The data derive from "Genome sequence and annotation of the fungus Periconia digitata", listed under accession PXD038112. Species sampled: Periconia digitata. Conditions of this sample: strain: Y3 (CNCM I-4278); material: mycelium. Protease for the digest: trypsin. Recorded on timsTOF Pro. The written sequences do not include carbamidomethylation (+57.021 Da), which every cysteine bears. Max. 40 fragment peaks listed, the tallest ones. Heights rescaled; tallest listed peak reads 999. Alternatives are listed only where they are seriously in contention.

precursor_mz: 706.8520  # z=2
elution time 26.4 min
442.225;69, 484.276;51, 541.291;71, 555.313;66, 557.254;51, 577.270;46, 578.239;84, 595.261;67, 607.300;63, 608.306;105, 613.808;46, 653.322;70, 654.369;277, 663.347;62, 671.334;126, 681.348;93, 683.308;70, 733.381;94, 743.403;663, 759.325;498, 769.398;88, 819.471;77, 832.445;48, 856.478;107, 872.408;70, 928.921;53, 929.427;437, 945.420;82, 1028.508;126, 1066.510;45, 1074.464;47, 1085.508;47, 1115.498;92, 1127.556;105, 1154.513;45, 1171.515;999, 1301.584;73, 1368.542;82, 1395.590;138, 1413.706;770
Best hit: ADVVVGLPGGEDER (confidence 0.90)
Mods: none; Formula: C59H97N17O23; Mass error: -3.4 ppm; Bonds covered: 6 of 13; From protein: Sugar phosphate phosphatase (PDIGIT_LOCUS6475, A0A9W4UEV3); Protein positions: 435-448; Organism: Periconia digitata; Neutral mass: 1411.689 Da; Stretches of unproven order: D2-V3, P8-R14
Fragment annotation:
| m/z | ion |
|---|---|
| 759.325 | y7 |
| 872.408 | y8 |
| 929.427 | y9 |
| 1028.508 | y10 |
| 1127.556 | y11 |
| 671.334 | y13++ |
| 484.276 | b5 |
| 541.291 | b6 |
| 654.369 | b7 |